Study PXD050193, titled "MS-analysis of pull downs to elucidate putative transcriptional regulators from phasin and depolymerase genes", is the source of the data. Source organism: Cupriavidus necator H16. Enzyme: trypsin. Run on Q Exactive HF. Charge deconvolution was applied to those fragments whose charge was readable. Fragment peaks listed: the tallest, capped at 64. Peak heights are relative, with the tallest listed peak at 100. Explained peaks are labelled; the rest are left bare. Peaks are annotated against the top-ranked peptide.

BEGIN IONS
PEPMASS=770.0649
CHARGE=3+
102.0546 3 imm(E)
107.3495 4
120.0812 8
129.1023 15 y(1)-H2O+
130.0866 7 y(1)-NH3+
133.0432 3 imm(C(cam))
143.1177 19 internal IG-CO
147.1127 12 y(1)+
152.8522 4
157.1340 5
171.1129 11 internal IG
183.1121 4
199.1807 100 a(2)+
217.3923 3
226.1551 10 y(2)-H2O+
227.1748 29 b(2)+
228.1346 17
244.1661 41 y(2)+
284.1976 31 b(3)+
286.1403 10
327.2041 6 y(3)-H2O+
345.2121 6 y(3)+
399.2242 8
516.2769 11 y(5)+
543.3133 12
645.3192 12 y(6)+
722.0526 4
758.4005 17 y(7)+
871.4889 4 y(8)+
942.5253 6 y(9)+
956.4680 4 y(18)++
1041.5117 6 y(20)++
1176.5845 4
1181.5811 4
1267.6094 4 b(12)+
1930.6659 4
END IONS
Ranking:
* IIGIDLGTTNSC[Carbamidomethyl]VAILEGNTPK + a sodium ion in place of a proton (+21.982 Da) (site open) (90%)